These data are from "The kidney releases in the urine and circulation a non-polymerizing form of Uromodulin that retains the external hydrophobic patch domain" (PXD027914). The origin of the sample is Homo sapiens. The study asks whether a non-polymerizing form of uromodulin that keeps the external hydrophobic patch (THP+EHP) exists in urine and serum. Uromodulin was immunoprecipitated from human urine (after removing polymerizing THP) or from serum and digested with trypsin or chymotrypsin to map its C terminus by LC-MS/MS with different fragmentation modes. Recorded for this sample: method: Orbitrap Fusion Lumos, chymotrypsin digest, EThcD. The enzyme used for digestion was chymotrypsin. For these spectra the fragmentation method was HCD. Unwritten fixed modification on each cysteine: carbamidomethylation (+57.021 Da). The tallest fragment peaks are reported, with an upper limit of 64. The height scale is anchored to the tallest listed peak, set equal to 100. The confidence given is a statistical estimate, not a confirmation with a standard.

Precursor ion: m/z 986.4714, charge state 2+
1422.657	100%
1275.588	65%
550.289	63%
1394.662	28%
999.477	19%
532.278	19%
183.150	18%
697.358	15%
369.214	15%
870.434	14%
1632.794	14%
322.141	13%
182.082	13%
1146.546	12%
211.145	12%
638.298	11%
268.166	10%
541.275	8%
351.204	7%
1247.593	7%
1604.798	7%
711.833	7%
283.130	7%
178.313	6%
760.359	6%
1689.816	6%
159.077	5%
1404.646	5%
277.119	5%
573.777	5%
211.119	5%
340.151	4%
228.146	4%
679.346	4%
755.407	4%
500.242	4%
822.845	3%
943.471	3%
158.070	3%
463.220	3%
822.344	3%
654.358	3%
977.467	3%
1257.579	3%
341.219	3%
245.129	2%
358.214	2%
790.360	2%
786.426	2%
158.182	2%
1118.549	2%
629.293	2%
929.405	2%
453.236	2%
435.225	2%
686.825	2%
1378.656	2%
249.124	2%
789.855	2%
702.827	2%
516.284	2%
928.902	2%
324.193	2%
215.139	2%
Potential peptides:
#1 ARPTN(+0.98)LTDEFEFPIGTY (confidence 0.95)
PTMs: deamidation on N5; Formula: C90H130N20O30; Error: +1.1 ppm; Cleavages seen: 13 of 16; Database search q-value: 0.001; Protein match: Complement receptor type 1 (CR1, P17927); Position in protein: 52-68; Protein's organism: Homo sapiens; Neutral mass: 1970.928 Da
Matched peaks: 1422.657 b(12), 1275.588 b(11), 550.289 y(5), 1394.662 a(12), 999.477 b(9), 532.278 y(5)-H2O, 183.150 PI-CO internal, 697.358 y(6), 369.214 PIGT internal, 870.434 b(8), 1632.794 b(14), 322.141 y(3)-H2O, 182.082 y(1), 1146.546 b(10), 211.145 PI internal, 638.298 b(11)²⁺, 268.166 PIG internal, 541.275 b(5), 1247.593 a(11), 1604.798 a(14), 711.833 b(12)²⁺, 283.130 y(2), 760.359 b(13)²⁺, 1689.816 b(15), 159.077 GT internal, 1404.646 b(12)-H2O, 277.119 EF internal, 573.777 b(10)²⁺, 211.119 b(2)-NH3, 340.151 y(3), 228.146 b(2), 679.346 y(6)-H2O, 755.407 b(7), 500.242 b(9)²⁺, 654.358 b(6), 977.467 precursor-H2O²⁺, 1257.579 b(11)-H2O, 245.129 FP internal, 358.214 FPI internal, 1118.549 a(10), 629.293 b(11)-H2O²⁺, 453.236 y(4), 435.225 y(4)-H2O, 249.124 EF-CO internal, 702.827 b(12)-H2O²⁺, 215.139 LT internal